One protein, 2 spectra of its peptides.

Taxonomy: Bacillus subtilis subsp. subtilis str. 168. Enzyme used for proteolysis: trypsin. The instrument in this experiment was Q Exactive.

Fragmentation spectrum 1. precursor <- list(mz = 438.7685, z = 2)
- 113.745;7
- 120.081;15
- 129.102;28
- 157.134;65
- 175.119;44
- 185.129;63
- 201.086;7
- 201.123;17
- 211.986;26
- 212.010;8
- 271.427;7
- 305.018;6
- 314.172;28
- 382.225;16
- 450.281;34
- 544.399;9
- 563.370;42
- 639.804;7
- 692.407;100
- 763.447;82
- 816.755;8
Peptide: IAEIFKR 0.99
Peaks accounted for:
692.407 y5
763.447 y6
157.134 a2
185.129 b2
175.119 y1
563.370 y4
450.281 y3
314.172 b3
382.225 y6++
120.081 imm(F)
201.086 int(AE)

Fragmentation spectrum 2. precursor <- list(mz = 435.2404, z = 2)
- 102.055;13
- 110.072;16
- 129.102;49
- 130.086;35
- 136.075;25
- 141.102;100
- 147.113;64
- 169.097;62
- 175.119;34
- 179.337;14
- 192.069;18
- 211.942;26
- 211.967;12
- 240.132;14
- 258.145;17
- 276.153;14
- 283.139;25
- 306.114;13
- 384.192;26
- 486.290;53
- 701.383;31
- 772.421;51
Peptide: PANTPLEK 0.99
Peaks accounted for:
141.102 a2
147.113 y1
169.097 b2
486.290 y4
772.421 y7
129.102 y1-H2O
130.086 y1-NH3
701.383 y6
384.192 b4
283.139 b3
258.145 y2-H2O
276.153 y2
102.055 imm(E)

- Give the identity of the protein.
  DNA-directed RNA polymerase subunit beta' (rpoC, P37871).

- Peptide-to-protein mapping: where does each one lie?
  PANTPLEK (139-146), IAEIFKR (624-630).

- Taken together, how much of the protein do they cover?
  1% of the sequence (15 out of 1199 residues).